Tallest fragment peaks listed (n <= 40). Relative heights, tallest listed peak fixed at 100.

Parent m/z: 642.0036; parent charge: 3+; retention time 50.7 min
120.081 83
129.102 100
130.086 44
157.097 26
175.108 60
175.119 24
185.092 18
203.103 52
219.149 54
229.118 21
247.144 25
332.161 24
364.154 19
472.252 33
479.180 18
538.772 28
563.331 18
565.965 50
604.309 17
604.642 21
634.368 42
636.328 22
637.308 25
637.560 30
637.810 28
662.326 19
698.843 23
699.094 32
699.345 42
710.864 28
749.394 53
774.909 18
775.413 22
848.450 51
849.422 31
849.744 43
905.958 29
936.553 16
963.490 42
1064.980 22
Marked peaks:
imm F: 120.08
y6+: 749.39
y14+++: 565.97
y5+: 634.37
y8+: 963.49
b8-H2O++: 472.25
y15++: 905.96
b11-NH3++ isotope: 637.81
b9++: 538.77
y12++: 710.86
b11-NH3++: 637.31
y1+: 175.12
y13++ isotope: 775.41
parent-NH3+++: 636.33
y15+++ isotope: 604.64
b2+: 229.12
y4+: 563.33
y13++: 774.91
y15+++: 604.31
Ranking:
* IDFKANSK(cam)DVDAFLQR, probability 0.65
* IDFK(cam)ANSKDVDAFLQR, probability 0.05
Localization is not certain.
Precursor neutral mass: 1922.989 Da

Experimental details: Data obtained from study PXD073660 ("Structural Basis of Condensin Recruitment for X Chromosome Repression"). The analysed material came from Caenorhabditis elegans. Sample details: treatment: BS3 cross-linking; dose: 0.5 mM BS3; extract: in-gel trypsin digest of cross-linked bands. Proteolysis was carried out with trypsin. The instrument in this experiment was Orbitrap Ascend.